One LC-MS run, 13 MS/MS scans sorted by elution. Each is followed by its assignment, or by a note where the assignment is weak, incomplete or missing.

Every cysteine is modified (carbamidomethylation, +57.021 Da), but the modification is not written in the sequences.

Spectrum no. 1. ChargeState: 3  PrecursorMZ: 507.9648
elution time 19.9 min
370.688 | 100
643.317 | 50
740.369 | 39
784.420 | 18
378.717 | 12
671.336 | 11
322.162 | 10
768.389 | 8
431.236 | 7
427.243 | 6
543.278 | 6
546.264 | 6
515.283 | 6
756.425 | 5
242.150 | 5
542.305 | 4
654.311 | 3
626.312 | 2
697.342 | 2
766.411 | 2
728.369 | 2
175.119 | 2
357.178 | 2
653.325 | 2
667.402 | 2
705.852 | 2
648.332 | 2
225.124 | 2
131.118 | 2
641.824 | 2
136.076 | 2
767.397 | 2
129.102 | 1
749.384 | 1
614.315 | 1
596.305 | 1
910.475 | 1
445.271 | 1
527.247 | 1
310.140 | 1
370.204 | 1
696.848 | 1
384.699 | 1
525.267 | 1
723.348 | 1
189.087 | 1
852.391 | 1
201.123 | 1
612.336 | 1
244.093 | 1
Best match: TSPSKPVSALRPGPK
Est. probability: 60%
Other candidates: something else (40%)
Fragment matches: y_1-H2O 129.102 | b_2 189.087 | y_13 3+ 445.271 | y_13 2+ 667.402 | a_8 756.425 | b_8-H2O 766.411 | b_8-NH3 767.397 | b_8 784.420

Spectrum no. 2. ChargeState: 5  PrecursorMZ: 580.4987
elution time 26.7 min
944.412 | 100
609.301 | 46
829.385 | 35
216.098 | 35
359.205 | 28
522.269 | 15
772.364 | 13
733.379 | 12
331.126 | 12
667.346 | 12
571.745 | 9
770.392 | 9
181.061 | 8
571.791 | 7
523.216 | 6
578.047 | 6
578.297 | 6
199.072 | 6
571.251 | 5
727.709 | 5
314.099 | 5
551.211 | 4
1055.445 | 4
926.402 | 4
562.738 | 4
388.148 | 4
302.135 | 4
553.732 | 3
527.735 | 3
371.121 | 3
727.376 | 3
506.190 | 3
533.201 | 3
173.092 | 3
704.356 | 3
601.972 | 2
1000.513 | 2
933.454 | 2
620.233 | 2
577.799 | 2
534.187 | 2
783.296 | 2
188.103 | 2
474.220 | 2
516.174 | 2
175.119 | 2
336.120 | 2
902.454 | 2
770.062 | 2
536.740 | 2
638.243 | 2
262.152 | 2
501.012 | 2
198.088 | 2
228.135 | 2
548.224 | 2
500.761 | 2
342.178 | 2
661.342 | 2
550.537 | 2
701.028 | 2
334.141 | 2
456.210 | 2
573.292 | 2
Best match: TASDVVQPTPVHTQGQVNDENRRPPR
Est. probability: 90%
Other candidates: none
Fragment matches: b_2 173.092 | y_1 175.119 | b_5-H2O 456.210 | b_5 474.220 | b_6 573.292 | y_15 3+ 601.972 | b_13 2+ 667.346 | y_18 3+ 701.028 | y_19 3+ 733.379 | y_15 2+ 902.454 | y_17 2+ 1000.513
Probable second peptide in the scan: SQDGYSYPSR/2 at m/z 580.26, with b_2 216.098 | y_2 262.152 | b_3 331.126 | y_3 359.205 | b_4 388.148 | y_4 522.269 | b_5 551.211 | y_5 609.301 | b_6 638.243 | y_6 772.364 | y_7 829.385 | y_8 944.412

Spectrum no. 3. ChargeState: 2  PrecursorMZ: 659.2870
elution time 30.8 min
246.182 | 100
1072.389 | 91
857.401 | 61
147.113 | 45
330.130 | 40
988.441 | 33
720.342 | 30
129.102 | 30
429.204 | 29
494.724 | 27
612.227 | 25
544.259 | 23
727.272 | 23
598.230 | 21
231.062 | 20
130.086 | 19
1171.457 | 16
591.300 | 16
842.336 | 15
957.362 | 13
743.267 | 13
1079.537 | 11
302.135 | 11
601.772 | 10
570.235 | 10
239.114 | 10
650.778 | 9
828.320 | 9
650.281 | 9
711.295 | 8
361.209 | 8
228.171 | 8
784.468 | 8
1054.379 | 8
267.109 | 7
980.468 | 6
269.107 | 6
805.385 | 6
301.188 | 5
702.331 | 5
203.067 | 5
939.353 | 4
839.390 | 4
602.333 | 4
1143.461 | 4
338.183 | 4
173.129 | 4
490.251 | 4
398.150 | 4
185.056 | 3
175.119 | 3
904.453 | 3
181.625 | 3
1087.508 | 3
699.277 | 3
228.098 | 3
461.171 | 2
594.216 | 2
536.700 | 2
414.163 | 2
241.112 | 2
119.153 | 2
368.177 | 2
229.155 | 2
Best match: DDVMHETEDVK
Est. probability: 99%
Other candidates: none
Fragment matches: y_1-H2O 129.102 | y_1-NH3 130.086 | y_1 147.113 | a_2 203.067 | y_2-H2O 228.171 | y_2-NH3 229.155 | b_2 231.062 | HE-CO internal 239.114 | MH-CO internal 241.112 | y_2 246.182 | HE internal 267.109 | MH internal 269.107 | a_3 302.135 | b_3 330.130 | y_3 361.209 | VMH internal 368.177 | MHE internal 398.150 | y_7 2+ 429.204 | b_4 461.171 | y_4 490.251 | y_8 2+ 494.724 | b_9 2+ 536.700 | y_9 2+ 544.259 | a_5 570.235 | y_5 591.300 | b_5 598.230 | y_10 2+ 601.772 | prec-H2O 2+ 650.281 | prec-NH3 2+ 650.778 | a_6 699.277 | y_6-H2O 702.331 | y_6 720.342 | b_6 727.272 | b_7 828.320 | y_7-H2O 839.390 | y_7 857.401 | b_8-H2O 939.353 | b_8 957.362 | y_8 988.441 | b_9-H2O 1054.379 | b_9 1072.389 | y_9 1087.508 | a_10 1143.461 | b_10 1171.457

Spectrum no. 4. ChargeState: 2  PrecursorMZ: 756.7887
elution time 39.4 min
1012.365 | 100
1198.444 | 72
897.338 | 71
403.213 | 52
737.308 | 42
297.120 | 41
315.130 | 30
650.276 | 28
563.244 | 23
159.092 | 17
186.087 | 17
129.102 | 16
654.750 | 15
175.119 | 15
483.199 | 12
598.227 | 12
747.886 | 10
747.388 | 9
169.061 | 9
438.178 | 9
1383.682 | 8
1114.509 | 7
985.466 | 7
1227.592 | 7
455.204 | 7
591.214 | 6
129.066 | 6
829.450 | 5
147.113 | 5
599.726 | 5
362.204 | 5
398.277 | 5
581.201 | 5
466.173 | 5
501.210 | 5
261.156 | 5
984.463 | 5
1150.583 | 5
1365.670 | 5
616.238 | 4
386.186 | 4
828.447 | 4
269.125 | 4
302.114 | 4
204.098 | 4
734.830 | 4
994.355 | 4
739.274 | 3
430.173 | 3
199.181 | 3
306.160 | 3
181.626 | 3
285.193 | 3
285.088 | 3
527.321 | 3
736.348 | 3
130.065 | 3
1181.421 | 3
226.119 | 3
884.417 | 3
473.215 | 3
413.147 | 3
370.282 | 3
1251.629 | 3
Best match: EGQWDCSSCPMR
Est. probability: 99%
Other candidates: none
Fragment matches: imm W 159.092 | b_2-H2O 169.061 | y_1 175.119 | GQ internal 186.087 | b_3-H2O 297.120 | WD internal 302.114 | y_2 306.160 | b_3 315.130 | y_3-NH3 386.186 | y_3 403.213 | QWD internal 430.173 | a_4 473.215 | b_4-H2O 483.199 | b_4 501.210 | y_4 563.244 | y_9-NH3 2+ 591.214 | b_5-H2O 598.227 | y_9 2+ 599.726 | b_5 616.238 | y_5 650.276 | y_10-H2O 2+ 654.750 | y_6 737.308 | y_7 897.338 | y_8-H2O 994.355 | y_8 1012.365 | y_9-NH3 1181.421 | y_9 1198.444
Probable second peptide in the scan: KGVLETFSGTETNK/2 at m/z 755.89, with y_1 147.113 | y_2 261.156 | b_3 285.193 | y_3 362.204 | b_4 398.277 | b_5 527.321 | y_7 736.348 | y_9 984.463

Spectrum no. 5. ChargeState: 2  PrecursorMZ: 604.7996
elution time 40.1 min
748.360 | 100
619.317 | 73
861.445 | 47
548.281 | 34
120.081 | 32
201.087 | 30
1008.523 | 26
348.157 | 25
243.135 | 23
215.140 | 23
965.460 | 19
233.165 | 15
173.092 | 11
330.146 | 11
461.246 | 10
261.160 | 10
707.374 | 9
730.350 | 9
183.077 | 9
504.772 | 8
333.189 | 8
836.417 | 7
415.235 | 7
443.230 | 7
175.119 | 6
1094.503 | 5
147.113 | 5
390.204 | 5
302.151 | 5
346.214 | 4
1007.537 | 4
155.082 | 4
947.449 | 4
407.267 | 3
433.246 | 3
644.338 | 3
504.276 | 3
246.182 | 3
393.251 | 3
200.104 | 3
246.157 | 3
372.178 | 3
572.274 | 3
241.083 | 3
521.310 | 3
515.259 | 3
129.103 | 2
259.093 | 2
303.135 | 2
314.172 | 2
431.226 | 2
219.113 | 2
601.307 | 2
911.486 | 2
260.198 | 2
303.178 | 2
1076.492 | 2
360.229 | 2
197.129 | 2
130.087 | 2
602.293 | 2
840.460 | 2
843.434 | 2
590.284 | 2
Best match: EAFLEASQSAR
Est. probability: 99%
Other candidates: none
Fragment matches: imm F 120.081 | a_2 173.092 | y_1 175.119 | b_2-H2O 183.077 | b_2 201.087 | LE-CO internal 215.140 | AF internal 219.113 | FL-CO internal 233.165 | LE internal 243.135 | y_2 246.157 | FL internal 261.160 | LEA internal 314.172 | b_3-H2O 330.146 | y_3 333.189 | b_3 348.157 | FLE internal 390.204 | y_8 2+ 431.226 | a_4 433.246 | b_4-H2O 443.230 | b_4 461.246 | y_5 548.281 | b_5-H2O 572.274 | b_5 590.284 | y_6-H2O 601.307 | y_6-NH3 602.293 | y_6 619.317 | b_7-H2O 730.350 | b_7 748.360 | y_8-H2O 843.434 | y_8 861.445 | y_9 1008.523

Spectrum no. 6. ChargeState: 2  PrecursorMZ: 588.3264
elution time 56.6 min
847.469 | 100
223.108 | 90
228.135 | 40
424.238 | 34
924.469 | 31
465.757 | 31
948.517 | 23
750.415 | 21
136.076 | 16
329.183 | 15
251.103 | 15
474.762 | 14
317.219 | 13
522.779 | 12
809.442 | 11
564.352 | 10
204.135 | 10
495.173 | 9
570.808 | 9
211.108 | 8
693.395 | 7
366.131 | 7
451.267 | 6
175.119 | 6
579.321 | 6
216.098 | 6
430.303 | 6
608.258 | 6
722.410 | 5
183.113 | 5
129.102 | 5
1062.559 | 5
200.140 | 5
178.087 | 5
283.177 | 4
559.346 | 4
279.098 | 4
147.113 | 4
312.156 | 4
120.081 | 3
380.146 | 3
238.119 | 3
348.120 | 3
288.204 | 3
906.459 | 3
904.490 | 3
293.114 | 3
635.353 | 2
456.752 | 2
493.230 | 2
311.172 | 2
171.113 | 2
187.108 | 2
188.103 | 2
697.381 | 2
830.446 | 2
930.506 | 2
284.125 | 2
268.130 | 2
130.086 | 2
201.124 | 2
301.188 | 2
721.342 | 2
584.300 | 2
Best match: LNTPGELYIR
Est. probability: 99%
Other candidates: none
Fragment matches: imm Y 136.076 | y_1 175.119 | NT-CO internal 188.103 | a_2 200.140 | b_2-NH3 211.108 | NT internal 216.098 | b_2 228.135 | PGE internal 284.125 | y_2 288.204 | a_3 301.188 | b_3-H2O 311.172 | b_3-NH3 312.156 | b_3 329.183 | y_7 2+ 424.238 | y_3 451.267 | y_8-H2O 2+ 465.757 | y_8 2+ 474.762 | y_9-H2O 2+ 522.779 | y_4 564.352 | prec-H2O 2+ 579.321 | y_5 693.395 | y_6 750.415 | y_7-NH3 830.446 | y_7 847.469 | y_8-H2O 930.506 | y_8 948.517 | y_9 1062.559
Probable second peptide in the scan: SYDSYEILGK/2 at m/z 587.79, with y_1 147.113 | y_2 204.135 | b_2 251.103 | y_3 317.219 | b_3 366.131 | y_4 430.303 | y_5 559.346 | y_6 722.410 | y_7 809.442 | y_8 924.469

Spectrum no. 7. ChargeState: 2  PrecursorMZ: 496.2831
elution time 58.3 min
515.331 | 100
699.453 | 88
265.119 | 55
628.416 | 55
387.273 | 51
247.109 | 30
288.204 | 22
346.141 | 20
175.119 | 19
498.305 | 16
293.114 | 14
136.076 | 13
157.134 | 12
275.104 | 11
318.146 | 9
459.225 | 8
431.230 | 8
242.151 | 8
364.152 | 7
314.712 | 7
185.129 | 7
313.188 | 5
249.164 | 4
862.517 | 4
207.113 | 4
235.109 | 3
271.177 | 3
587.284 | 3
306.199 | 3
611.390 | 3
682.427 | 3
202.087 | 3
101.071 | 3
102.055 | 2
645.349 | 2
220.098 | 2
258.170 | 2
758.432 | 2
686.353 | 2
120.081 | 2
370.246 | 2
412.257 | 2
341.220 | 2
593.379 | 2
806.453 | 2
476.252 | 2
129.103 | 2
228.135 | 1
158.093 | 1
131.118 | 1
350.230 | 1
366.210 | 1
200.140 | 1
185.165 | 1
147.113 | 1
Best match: EYALQVLR
Est. probability: 99%
Other candidates: none
Fragment matches: imm Q 101.071 | a_1 102.055 | imm Y 136.076 | AL-CO internal 157.134 | y_1-NH3 158.093 | y_1 175.119 | AL internal 185.129 | QV-CO internal 200.140 | YA-CO internal 207.113 | QV internal 228.135 | YA internal 235.109 | LQ internal 242.151 | y_4 2+ 258.170 | a_2 265.119 | y_2-NH3 271.177 | b_2-H2O 275.104 | y_2 288.204 | b_2 293.114 | y_5-NH3 2+ 306.199 | ALQ internal 313.188 | y_5 2+ 314.712 | LQV internal 341.220 | b_3-H2O 346.141 | y_6 2+ 350.230 | b_3 364.152 | y_3-NH3 370.246 | y_3 387.273 | ALQV internal 412.257 | b_4-H2O 459.225 | YALQ internal 476.252 | y_4-NH3 498.305 | y_4 515.331 | b_5-H2O 587.284 | y_5-NH3 611.390 | y_5 628.416 | y_6-NH3 682.427 | b_6-H2O 686.353 | y_6 699.453 | y_7 862.517

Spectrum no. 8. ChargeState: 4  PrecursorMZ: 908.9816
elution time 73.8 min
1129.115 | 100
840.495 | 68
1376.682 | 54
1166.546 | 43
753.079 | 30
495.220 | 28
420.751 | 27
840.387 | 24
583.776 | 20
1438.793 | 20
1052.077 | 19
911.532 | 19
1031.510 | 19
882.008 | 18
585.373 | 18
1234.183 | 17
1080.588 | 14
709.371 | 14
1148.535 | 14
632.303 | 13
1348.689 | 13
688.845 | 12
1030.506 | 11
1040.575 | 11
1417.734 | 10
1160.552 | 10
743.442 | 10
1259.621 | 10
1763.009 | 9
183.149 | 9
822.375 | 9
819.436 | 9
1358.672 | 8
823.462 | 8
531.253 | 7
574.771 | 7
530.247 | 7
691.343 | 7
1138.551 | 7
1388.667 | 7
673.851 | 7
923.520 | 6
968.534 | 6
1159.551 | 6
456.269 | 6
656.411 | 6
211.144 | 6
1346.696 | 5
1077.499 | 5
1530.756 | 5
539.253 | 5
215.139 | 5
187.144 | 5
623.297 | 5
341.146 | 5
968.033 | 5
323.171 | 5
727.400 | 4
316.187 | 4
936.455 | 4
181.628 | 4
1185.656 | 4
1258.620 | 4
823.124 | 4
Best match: ETSGRPPDPTGAPLPGPAGDPVKPTSLEAPSAPLLSR
Est. probability: 90%
Other candidates: none
Fragment matches: PL-CO internal 183.149 | PL internal 211.144 | PGPA internal 323.171 | PAGD internal 341.146 | y_8 2+ 420.751 | y_9 2+ 456.269 | PGPAGD internal 495.220 | b_5 531.253 | b_11-H2O 2+ 539.253 | b_12-H2O 2+ 574.771 | b_12 2+ 583.776 | y_5 585.373 | b_13-H2O 2+ 623.297 | b_13 2+ 632.303 | y_6 656.411 | b_14 2+ 688.845 | y_7 743.442 | y_23 3+ 753.079 | b_8-H2O 822.375 | y_25 3+ 823.124 | y_8-NH3 823.462 | b_8 840.387 | y_8 840.495 | y_17 2+ 882.008 | y_9 911.532 | y_19 2+ 968.033 | y_19 2+ M+1 968.534 | y_10 1040.575 | y_21 2+ 1052.077 | b_11-H2O 1077.499 | y_22 2+ 1080.588 | y_23 2+ 1129.115 | a_12 1138.551 | b_12-H2O 1148.535 | b_12 1166.546 | y_24 2+ 1185.656 | y_25 2+ 1234.183 | a_14 1348.689 | b_14-H2O 1358.672 | b_14 1376.682 | y_14 1438.793 | b_16 1530.756 | y_17 1763.009

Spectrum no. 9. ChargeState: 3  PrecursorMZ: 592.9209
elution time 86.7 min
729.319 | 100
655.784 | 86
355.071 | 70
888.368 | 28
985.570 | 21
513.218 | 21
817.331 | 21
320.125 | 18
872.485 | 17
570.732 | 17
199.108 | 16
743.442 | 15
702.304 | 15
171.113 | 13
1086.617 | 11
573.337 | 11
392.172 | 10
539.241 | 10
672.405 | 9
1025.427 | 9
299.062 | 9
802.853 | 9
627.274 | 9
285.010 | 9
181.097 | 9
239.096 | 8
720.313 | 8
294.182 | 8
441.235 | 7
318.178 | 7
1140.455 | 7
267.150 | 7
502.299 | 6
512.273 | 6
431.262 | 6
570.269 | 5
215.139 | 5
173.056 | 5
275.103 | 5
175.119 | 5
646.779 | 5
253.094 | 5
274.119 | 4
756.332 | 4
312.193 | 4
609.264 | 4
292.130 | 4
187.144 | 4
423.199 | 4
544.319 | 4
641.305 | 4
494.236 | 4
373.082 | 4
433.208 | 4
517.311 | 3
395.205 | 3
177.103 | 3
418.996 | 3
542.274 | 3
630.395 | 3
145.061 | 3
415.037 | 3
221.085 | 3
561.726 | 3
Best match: DGFFGLDHADYFGCR
Est. probability: 99%
Other candidates: none
Fragment matches: a_2 145.061 | GL internal 171.113 | b_2 173.056 | y_1 175.119 | DH internal 253.094 | a_3 292.130 | b_3 320.125 | y_3 392.172 | GLDH internal 423.199 | FGLD internal 433.208 | y_8 2+ 513.218 | y_4 539.241 | y_9-H2O 2+ 561.726 | y_9 2+ 570.732 | y_10 2+ 627.274 | y_11-H2O 2+ 646.779 | y_11 2+ 655.784 | y_5 702.304 | y_12-H2O 2+ 720.313 | y_12 2+ 729.319 | y_13 2+ 802.853 | y_6 817.331 | y_7 888.368 | y_8 1025.427 | y_9 1140.455

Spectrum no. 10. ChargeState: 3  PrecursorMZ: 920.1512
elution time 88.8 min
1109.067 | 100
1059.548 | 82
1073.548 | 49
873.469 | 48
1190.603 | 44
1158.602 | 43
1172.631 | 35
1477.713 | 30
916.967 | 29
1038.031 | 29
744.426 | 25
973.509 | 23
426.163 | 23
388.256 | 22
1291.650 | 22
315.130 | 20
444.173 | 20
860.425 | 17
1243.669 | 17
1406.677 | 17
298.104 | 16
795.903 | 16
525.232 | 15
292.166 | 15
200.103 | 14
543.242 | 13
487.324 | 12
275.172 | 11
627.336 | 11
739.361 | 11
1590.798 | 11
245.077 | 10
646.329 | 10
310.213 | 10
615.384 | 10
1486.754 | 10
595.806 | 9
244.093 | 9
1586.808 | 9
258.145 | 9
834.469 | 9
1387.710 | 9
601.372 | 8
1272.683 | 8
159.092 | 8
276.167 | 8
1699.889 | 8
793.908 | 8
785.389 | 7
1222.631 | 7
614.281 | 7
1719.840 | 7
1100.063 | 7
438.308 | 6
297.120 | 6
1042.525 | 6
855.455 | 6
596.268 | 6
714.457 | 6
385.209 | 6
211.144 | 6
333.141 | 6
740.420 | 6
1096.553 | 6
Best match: YKPIVLTDDQVDQALWEEQVLQK
Est. probability: 99%
Other candidates: none
Fragment matches: imm W 159.092 | y_2-NH3 258.145 | y_2 275.172 | b_2 292.166 | PIV internal 310.213 | DQA internal 315.130 | y_3 388.256 | KPIV internal 438.308 | y_4 487.324 | b_5 601.372 | y_5 615.384 | b_6 714.457 | y_6 744.426 | b_14-NH3 2+ 785.389 | b_14 2+ 793.908 | y_7-H2O 855.455 | y_7 873.469 | y_8-NH3 1042.525 | y_8 1059.548 | y_9 1172.631 | y_10 1243.669 | b_11 1272.683 | b_12 1387.710 | y_12 1486.754 | b_14 1586.808 | b_15 1699.889
Probable second peptide in the scan: EDAQVAAEILEIADTPSGDKTSLETR/3 at m/z 920.46, with b_2 245.077 | y_2 276.167 | b_4 444.173 | b_5 543.242 | b_6 614.281 | y_7 834.469 | y_11 1190.603 | y_12 1291.650 | y_13 1406.677 | y_14 1477.713 | y_15 1590.798 | y_16 1719.840

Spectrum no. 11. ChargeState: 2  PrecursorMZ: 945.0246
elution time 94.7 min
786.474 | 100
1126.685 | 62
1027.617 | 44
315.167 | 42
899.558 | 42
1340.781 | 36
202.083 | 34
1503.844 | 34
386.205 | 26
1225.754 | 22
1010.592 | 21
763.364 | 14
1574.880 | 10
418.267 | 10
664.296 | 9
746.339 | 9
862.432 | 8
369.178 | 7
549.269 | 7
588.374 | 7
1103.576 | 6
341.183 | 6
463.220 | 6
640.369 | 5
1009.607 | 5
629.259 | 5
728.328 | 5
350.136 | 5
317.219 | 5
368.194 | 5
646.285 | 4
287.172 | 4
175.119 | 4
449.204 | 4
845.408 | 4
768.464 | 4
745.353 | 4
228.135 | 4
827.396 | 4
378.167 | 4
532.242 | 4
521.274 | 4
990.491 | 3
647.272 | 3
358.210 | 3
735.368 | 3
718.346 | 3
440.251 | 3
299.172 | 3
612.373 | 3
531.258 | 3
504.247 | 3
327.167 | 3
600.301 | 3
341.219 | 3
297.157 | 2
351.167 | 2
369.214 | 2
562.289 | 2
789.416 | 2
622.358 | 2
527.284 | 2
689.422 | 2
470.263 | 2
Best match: SNLAYDVVQLPTGLTGIK
Est. probability: 50%
Other candidates: SNIAYDVVQLPTGLTGIK (50%)
Fragment matches for the first candidate: b_2 202.083 | NL internal 228.135 | a_3 287.172 | b_3-H2O 297.157 | NLA internal 299.172 | b_3 315.167 | y_3 317.219 | VQL internal 341.219 | AYD internal 350.136 | a_4 358.210 | b_4-H2O 368.194 | b_4-NH3 369.178 | LPTG internal 369.214 | YDV internal 378.167 | b_4 386.205 | y_4 418.267 | QLPT internal 440.251 | AYDV internal 449.204 | LAYD internal 463.220 | PTGLT internal 470.263 | a_5 521.274 | PTGLTG internal 527.284 | b_5-H2O 531.258 | b_5-NH3 532.242 | b_5 549.269 | y_6 588.374 | b_6-H2O 646.285 | b_6-NH3 647.272 | b_6 664.296 | y_7 689.422 | a_7 735.368 | b_7-H2O 745.353 | b_7-NH3 746.339 | b_7 763.364 | y_8-H2O 768.464 | y_8 786.474 | b_8-NH3 845.408 | b_8 862.432 | y_9 899.558 | b_9 990.491 | y_10-H2O 1009.607 | y_10-NH3 1010.592 | y_10 1027.617 | b_10 1103.576 | y_11 1126.685 | y_12 1225.754 | y_13 1340.781 | y_14 1503.844 | y_15 1574.880

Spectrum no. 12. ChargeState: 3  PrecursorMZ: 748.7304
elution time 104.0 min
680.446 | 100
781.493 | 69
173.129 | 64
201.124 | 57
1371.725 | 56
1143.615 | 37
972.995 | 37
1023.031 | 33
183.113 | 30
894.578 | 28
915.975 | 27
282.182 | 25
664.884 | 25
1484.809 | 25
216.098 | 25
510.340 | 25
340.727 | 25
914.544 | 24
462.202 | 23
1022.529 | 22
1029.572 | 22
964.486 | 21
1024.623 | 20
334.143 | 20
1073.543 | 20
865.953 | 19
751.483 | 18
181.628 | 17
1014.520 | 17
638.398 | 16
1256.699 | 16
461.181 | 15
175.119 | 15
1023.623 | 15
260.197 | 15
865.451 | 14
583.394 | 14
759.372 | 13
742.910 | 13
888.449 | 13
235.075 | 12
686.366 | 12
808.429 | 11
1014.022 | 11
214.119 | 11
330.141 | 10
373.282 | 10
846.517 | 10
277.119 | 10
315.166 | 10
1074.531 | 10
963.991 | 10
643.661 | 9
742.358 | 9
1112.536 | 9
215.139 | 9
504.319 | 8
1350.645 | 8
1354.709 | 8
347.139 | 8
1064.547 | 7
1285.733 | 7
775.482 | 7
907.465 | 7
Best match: VTVNTNMIDLNDYLQHILK
Est. probability: 99%
Other candidates: none
Fragment matches: a_2 173.129 | b_2-H2O 183.113 | b_2 201.124 | VN internal 214.119 | NT internal 216.098 | y_2 260.197 | b_3-H2O 282.182 | TVN internal 315.166 | NTN internal 330.141 | TNM internal 347.139 | y_3 373.282 | NTNM internal 461.181 | y_4 510.340 | y_5 638.398 | y_11 2+ 686.366 | b_7-H2O 742.358 | y_12 2+ 742.910 | y_6 751.483 | y_13 2+ 808.429 | y_14 2+ 865.451 | y_14 2+ M+1 865.953 | y_15-NH3 2+ 907.465 | y_7 914.544 | y_15 2+ 915.975 | y_16-H2O 2+ 963.991 | y_16-NH3 2+ 964.486 | y_16 2+ 972.995 | y_17-NH3 2+ 1014.022 | y_17-NH3 2+ M+1 1014.520 | y_17 2+ 1022.529 | y_17 2+ M+1 1023.031 | y_8 1029.572 | y_18-NH3 2+ 1064.547 | y_9 1143.615 | y_10 1256.699 | y_11-NH3 1354.709 | y_11 1371.725 | y_12 1484.809
Probable second peptide in the scan: M[+15.9949]SVQPTVSLGGFEITPPVVLR/3 at m/z 748.41, with y_1 175.119 | b_2 235.075 | b_3 334.143 | b_4 462.202 | y_5 583.394 | y_6 680.446 | b_7 759.372 | y_7 781.493 | y_8 894.578 | y_9 1023.623

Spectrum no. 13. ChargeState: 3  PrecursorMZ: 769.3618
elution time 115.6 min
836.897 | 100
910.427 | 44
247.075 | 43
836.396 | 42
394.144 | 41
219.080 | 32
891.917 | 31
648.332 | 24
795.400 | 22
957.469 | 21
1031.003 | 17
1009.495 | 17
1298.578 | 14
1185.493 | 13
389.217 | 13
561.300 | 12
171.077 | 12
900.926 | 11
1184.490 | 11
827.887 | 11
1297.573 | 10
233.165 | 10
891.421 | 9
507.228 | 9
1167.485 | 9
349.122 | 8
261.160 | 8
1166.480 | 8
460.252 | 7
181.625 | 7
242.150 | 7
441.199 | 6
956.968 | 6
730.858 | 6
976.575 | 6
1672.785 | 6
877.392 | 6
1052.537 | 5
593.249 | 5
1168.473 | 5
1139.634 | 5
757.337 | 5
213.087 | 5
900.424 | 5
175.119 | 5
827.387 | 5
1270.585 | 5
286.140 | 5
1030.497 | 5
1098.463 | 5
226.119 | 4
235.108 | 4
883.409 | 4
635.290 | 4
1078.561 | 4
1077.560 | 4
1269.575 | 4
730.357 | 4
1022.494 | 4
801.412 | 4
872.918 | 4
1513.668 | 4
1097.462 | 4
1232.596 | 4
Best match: FFDLQMQM[+15.9949]LDKFPMEGGQK
Est. probability: 30%
Other candidates: FFDLQM[+15.9949]QMLDKFPMEGGQK (15%); FFDLQMQMLDKFPM[+15.9949]EGGQK (10%); something else (45%)
Fragment matches for the first candidate: y_4 389.217 | y_15-H2O 2+ 883.409 | b_7 910.427 | y_11-NH3 1232.596

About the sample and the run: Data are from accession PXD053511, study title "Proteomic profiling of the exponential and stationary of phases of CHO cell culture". The sample was prepared from Cricetulus griseus. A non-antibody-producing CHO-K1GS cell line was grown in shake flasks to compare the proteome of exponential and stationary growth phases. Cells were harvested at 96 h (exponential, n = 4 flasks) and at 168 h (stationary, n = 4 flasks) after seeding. Experimental condition: strain: CHO-K1GS (non-antibody producing); material: cell pellet; medium: CD FortiCHO with 4 mM L-glutamine; treatment: cycloheximide before harvest; dose: 100 µg/ml for 5 min; time: 96 h (exponential phase). The sample was digested using trypsin. Fragmentation was carried out by HCD, with Orbitrap Eclipse as the instrument.